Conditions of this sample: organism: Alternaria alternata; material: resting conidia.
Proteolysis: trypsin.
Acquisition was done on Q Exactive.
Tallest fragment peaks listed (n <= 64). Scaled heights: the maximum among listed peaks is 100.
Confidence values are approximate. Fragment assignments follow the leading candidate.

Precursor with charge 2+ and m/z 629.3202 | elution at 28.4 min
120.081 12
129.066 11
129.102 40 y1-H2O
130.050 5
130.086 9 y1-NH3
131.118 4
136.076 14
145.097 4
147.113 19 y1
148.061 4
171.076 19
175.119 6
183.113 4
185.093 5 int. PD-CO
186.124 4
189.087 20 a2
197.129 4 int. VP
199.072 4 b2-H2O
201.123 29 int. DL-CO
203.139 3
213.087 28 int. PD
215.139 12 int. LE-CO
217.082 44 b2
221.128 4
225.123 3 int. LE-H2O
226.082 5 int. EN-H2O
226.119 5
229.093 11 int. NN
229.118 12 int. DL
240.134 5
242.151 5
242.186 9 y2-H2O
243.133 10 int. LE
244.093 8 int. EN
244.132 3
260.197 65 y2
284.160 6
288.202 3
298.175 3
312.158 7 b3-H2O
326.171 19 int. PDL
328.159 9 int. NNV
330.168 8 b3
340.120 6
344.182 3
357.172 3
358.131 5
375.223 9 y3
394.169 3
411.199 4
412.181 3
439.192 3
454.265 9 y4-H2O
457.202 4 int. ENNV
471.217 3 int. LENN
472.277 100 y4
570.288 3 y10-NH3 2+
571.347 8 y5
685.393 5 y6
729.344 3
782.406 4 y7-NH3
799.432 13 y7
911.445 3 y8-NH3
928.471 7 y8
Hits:
- TDLENNVPDLK: 99%
PTMs: none
Chemical formula: C53H88N14O21
Precursor mass error: +0.8 ppm
Cleavages seen: 9 of 10
Source protein: 40S ribosomal protein S7 (AA0117_g4813, A0A177DCQ1)
Position in protein: 31-41
Cleavage: one end was not made by the enzyme